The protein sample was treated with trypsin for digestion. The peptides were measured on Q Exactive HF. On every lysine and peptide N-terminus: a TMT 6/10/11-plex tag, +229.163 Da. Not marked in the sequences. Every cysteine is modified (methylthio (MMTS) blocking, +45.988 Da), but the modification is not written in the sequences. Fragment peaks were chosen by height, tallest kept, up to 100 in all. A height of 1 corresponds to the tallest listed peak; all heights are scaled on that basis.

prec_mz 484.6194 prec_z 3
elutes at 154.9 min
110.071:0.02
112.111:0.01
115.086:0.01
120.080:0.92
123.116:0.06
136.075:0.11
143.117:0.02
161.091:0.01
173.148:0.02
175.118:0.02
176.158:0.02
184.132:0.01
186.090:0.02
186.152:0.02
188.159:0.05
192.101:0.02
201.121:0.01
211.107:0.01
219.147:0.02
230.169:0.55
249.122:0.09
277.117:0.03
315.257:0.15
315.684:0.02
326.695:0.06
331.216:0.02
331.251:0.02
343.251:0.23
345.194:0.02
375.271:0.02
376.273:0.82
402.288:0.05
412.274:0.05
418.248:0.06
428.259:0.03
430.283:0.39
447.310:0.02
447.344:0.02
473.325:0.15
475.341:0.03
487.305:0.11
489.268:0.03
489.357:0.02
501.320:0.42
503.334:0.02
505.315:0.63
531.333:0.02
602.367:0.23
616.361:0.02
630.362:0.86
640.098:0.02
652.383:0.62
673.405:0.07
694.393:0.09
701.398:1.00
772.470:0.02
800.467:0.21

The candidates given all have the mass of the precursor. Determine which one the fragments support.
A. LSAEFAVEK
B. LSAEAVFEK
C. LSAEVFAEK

LSAEAVFEK (B).

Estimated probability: 99%
Fragment matches: immonium F = 120.080, intact tag = 230.169, FE-CO internal = 249.122, FE internal = 277.117, a1 = 315.257, y3++ = 326.695, b1 = 343.251, y1 = 376.273, a2 = 402.288, b2-H2O = 412.274, b2 = 430.283, a3 = 473.325, y2-H2O = 487.305, b3 = 501.320, y2 = 505.315, a4 = 602.367, b4 = 630.362, y3 = 652.383, a5 = 673.405, b5 = 701.398, a6 = 772.470, b6 = 800.467